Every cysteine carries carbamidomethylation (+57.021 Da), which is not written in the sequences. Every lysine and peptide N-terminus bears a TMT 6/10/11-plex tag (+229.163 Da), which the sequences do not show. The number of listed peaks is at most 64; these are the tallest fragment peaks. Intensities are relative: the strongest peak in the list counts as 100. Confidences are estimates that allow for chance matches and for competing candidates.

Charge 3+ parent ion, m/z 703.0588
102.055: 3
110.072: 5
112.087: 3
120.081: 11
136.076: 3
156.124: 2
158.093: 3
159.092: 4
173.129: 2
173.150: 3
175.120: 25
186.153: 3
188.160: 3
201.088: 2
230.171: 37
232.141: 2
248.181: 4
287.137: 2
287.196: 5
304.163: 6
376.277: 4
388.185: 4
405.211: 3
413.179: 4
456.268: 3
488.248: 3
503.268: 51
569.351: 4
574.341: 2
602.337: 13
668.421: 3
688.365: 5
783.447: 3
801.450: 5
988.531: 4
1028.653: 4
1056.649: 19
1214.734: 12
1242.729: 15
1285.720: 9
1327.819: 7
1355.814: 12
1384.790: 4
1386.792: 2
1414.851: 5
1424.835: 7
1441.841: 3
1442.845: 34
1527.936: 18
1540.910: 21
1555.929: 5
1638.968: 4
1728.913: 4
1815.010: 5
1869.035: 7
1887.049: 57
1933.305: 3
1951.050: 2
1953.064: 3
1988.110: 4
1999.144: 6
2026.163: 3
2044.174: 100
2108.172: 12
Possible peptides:
1. GTDVPKWISIM(+15.99)TER [99%]
PTMs: oxidation on M11 | Elemental formula: C88[13C]8H157N21[15N]2O27S | Theoretical neutral mass: 2106.1549 Da | Intensity explained: 54% | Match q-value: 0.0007
Assigned peaks:
  175.120 y1
  304.163 y2
  405.211 y3
  287.196 b1
  503.268 b3
  602.337 b4
  1056.649 b6
  1242.729 b7
  1355.814 b8
  1442.845 b9
  1555.929 b10
  158.093 y1-NH3
  287.137 y2-NH3
  388.185 y3-NH3
  488.248 y4-CH4SO
  688.365 y6-CH4SO
  801.450 y7-CH4SO
  1441.841 y10-CH4SO
  1540.910 y11-CH4SO
  1424.835 b9-H2O
  1638.968 b11-CH4SO
  574.341 a4
  1028.653 a6
  1214.734 a7
  1327.819 a8
  1414.851 a9
  1527.936 a10
  102.055 imm E
  112.087 imm R-NH3
  159.092 imm W
  230.171 cleaved tag

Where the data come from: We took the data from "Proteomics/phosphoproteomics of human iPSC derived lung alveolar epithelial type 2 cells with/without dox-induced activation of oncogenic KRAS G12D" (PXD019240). Sample origin: Homo sapiens. Experimental condition: strain: iPSC line with NKX2-1 GFP and SFTPC tdTomato reporters; material: iPSC-derived alveolar epithelial type 2 cells; genotype: doxycycline-inducible KRAS G12D in AAVS1; extract: whole proteome; tmt mix: doxycycline vs vehicle. Peptides were produced with trypsin as the protease. Data were collected on Q Exactive HF-X. Fragment m/z values are singly charged equivalents where a charge could be assigned, and as recorded otherwise.